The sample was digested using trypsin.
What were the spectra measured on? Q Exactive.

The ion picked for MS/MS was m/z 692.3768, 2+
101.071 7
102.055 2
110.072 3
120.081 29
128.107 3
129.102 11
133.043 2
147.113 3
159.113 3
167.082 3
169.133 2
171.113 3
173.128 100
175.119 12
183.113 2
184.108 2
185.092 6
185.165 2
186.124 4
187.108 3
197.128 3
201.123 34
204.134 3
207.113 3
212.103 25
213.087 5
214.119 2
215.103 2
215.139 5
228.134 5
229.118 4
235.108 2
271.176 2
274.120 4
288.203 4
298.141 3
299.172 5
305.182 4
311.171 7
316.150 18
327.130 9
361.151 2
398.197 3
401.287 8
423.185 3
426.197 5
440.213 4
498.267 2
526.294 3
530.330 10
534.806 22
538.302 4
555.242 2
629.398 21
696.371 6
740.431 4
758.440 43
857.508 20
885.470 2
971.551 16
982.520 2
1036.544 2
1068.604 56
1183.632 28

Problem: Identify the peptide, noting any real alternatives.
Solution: TVDPNVEVELLR - firm

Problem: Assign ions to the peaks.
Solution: y1 175.12 | y2 288.20 | y3 401.29 | y4 530.33 | y5 629.40 | y6 758.44 | y7 857.51 | y8 971.55 | y9 1068.60 | y9++ 534.81 | y10 1183.63 | b2 201.12 | b3 316.15 | y2-NH3 271.18 | y6-H2O 740.43 | y9-NH3++ 526.29 | b2-H2O 183.11 | b3-H2O 298.14 | a2 173.13 | internal PN-CO 184.11 | internal DP-CO 185.09 | internal NV-CO 186.12 | internal VD-CO 187.11 | internal PN 212.10 | internal DP 213.09 | internal NV 214.12 | internal VD 215.10 | internal VE 229.12 | internal PNV 311.17 | internal DPN 327.13 | internal VDPN 426.20 | internal PNVE 440.21 | imm. E 102.06
Apparently also in the isolation window: GAVAVVSEKPVPSSQVPFFK (3+), giving y1 147.11 | b3 228.13 | b4 299.17 | y4 538.30 | y9 1036.54